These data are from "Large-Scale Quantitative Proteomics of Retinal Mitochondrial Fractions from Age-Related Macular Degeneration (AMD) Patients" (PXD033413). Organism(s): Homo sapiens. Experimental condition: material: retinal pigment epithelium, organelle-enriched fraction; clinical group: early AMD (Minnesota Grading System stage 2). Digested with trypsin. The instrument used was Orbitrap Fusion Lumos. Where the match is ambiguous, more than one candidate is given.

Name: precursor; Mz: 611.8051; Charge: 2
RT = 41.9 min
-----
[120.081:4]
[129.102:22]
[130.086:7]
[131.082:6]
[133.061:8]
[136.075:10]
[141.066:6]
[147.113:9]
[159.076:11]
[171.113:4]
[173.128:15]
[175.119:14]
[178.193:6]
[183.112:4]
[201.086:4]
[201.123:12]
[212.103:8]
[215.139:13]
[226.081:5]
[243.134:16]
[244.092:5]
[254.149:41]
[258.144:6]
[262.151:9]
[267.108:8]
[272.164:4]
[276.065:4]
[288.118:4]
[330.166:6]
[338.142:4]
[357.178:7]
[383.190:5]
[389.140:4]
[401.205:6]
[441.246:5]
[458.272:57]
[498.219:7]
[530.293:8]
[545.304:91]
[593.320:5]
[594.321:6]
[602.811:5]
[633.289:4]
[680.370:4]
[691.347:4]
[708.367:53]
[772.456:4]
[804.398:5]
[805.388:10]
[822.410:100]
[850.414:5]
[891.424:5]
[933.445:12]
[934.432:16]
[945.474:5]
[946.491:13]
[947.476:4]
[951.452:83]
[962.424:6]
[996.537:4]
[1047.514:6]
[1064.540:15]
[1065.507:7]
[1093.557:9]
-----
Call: ASLENYSPVSR [0.99]
Bond coverage: 8 of 10
Taxon: Homo sapiens
Peptide ends: one end was not made by the enzyme
Order not fixed by the main ion series: A1-S2, P8-V9
Fragment ions:
131.082,a2
136.075,imm(Y)
141.066,b2-H2O
159.076,b2
173.128,internal-SL-CO
175.119,y1
183.112,internal-SL-H2O
201.123,internal-SL
215.139,internal-LE-CO
226.081,internal-EN-H2O
243.134,internal-LE
244.092,internal-EN
254.149,b3-H2O
262.151,y2
330.166,internal-SLE
357.178,internal-LEN
383.190,b4-H2O
401.205,b4
441.246,y4-NH3
458.272,y4
498.219,b5-NH3
545.304,y5
691.347,y6-NH3
708.367,y6
804.398,y7-H2O
805.388,y7-NH3
822.410,y7
933.445,y8-H2O
934.432,y8-NH3
951.452,y8
1047.514,y9-NH3
1064.540,y9